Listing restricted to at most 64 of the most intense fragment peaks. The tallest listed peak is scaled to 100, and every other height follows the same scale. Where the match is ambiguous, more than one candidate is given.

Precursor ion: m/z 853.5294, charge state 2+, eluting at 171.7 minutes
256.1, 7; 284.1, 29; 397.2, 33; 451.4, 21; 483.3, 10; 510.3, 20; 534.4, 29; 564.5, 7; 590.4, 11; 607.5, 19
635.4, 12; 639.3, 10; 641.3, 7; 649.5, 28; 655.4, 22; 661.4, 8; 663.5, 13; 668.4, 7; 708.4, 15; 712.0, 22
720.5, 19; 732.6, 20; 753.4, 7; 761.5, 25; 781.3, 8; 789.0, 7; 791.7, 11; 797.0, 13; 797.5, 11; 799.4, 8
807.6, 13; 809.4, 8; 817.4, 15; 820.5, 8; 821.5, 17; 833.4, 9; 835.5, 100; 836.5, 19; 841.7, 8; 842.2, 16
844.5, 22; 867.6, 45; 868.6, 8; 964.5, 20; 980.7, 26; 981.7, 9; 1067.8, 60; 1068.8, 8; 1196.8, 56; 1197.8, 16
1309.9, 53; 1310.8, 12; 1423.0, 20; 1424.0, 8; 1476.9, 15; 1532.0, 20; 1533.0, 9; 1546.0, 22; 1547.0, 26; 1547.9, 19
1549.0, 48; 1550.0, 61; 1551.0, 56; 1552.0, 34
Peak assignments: 607.5: y(2) +K[+304.2071]R, 720.5: y(3) +L, 867.6: y(4) +F, 980.7: y(5) +I, 1067.8: y(6) +S, 534.4: y(6) 2+, 1196.8: y(7) +E, 1309.9: y(8) +L, 655.4: y(8) 2+, 1423.0: y(9) +I, 712.0: y(9) 2+, 761.5: y(10) 2+ +V, 797.0: y(11) 2+ +A, 284.1: b(3) +[+42.0106]-AAV, 397.2: b(4) +I, 510.3: b(5) +L, 639.3: b(6) +E, 1532.0: b(11), 590.4: y(2)-NH3, 708.4: b(7)-H2O, 821.5: b(8)-H2O, 256.1: a(3), 844.5: precursor-H2O 2+, 868.6: y(4) iso1, 981.7: y(5) iso1, 1068.8: y(6) iso1, 1197.8: y(7) iso1, 1310.8: y(8) iso1, 1424.0: y(9) iso1, 1533.0: b(11) iso1
Proposed peptide: [+42.0106]-AAVILESIFLK[+304.2071]R [0.99]
Error: -1.2 ppm; Intensity explained: 49%; Protein: Tyrosine-protein kinase BTK (BTK, Q06187)

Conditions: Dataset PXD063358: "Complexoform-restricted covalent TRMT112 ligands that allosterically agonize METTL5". Sample origin: Homo sapiens. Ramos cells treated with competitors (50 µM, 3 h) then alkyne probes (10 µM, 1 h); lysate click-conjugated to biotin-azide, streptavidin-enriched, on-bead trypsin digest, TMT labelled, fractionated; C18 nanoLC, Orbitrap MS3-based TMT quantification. Sample conditions: strain: Ramos; material: cells; extract: streptavidin enrichment of probe-labelled proteins (protein-directed ABPP); method: TMT multiplex, MS3, Orbitrap; multiplexed conditions: DMSO or competitors FWG-1A, FWG-1B, FWG-2A, FWG-2B (50 µM, 3 h) followed by alkyne probes FWG-3A, FWG-3B, FWG-4A, FWG-4B (10 µM, 1 h); fraction: 01. For digestion, trypsin was used. MS/MS fragmentation: CID. Fragment masses are of low resolution, good to about 0.5 m/z.